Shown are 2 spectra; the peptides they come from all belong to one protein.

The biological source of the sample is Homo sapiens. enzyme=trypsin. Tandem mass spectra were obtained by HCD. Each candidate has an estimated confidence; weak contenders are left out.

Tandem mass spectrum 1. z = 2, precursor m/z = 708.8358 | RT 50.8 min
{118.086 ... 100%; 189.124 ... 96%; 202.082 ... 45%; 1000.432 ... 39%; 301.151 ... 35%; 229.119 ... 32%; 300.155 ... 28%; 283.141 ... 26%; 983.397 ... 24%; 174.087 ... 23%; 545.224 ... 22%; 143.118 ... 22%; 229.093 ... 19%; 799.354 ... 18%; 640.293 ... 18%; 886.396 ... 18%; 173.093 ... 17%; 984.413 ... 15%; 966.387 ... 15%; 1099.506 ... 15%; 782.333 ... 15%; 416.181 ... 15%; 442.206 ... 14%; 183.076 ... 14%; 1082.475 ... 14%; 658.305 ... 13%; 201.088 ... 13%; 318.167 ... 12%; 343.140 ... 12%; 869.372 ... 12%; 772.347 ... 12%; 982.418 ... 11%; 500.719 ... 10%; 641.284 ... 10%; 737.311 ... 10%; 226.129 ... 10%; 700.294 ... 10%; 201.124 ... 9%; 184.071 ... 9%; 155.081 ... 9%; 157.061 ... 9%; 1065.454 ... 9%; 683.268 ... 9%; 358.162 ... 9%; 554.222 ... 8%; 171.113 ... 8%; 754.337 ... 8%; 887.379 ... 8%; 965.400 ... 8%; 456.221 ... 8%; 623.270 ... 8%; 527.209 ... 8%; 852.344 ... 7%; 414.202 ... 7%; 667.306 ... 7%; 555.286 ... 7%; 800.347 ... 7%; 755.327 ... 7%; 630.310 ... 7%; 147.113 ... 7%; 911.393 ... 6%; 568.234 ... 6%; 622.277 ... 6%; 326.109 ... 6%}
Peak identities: 118.086: y1, 189.124: y2, 318.167: y3, 202.082: b2, 301.151: b3, 416.181: b4, 545.224: b5, 658.305: b6, 772.347: b7, 886.396: b8, 1000.432: b9, 1099.506: b10, 171.113: y2-18, 300.155: y3-18, 184.071: b2-18, 283.141: b3-18, 527.209: b5-18, 640.293: b6-18, 641.284: b6-17, 754.337: b7-18, 755.327: b7-17, 869.372: b8-17, 982.418: b9-18, 983.397: b9-17, 1082.475: b10-17, 174.087: a2, 630.310: a6, 173.093: EA-28 internal, 183.076: EA-18 internal, 201.088: EA internal, 201.124: VE-28 internal, 229.093: NN internal, 229.119: VE internal, 358.162: DEL internal, 414.202: NVEA internal, 442.206: NNNV internal, 456.221: LNNN internal
Putative IDs:
- NSVDELNNNVEAV (firm)

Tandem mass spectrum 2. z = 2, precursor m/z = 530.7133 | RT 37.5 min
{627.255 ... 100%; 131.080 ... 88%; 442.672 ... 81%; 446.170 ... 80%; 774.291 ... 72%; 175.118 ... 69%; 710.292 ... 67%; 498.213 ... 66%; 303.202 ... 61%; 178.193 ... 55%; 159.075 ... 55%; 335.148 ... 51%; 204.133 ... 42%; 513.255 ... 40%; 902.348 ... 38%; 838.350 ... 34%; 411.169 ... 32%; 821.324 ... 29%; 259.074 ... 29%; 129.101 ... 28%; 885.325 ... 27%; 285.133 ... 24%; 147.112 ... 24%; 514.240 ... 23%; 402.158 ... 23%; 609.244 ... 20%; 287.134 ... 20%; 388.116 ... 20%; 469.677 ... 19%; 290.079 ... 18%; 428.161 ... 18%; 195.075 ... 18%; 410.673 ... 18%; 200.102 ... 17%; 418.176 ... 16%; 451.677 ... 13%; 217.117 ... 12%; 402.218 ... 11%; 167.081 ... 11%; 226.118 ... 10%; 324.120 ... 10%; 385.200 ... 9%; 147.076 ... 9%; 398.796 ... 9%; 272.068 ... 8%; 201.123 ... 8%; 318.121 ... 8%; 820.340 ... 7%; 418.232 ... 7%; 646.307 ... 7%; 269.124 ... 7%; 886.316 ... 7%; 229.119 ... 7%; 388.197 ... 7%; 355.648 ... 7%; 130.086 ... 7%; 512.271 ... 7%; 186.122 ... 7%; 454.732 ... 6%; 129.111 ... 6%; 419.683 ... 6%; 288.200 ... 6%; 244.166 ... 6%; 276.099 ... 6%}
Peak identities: 175.118: y1, 335.148: y2, 498.213: y3, 627.255: y4, 774.291: y5, 902.348: y6, 451.677: y6(2+), 159.075: b2, 287.134: b3, 886.316: b7, 318.121: y2-17, 609.244: y4-18, 710.292: y5-64, 838.350: y6-64, 885.325: y6-17, 442.672: y6-18(2+), 269.124: b3-18, 131.080: a2, 200.102: AQ internal, 276.099: QM(ox) internal
Putative IDs:
- SAQM(ox)EYC(cam)R (firm)

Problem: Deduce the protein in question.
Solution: Fibrinogen beta chain (FGB, P02675).

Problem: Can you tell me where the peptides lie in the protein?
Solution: NSVDELNNNVEAV (125-137), SAQMEYCR (217-224).

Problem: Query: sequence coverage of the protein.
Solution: 21 of its 491 residues (4%).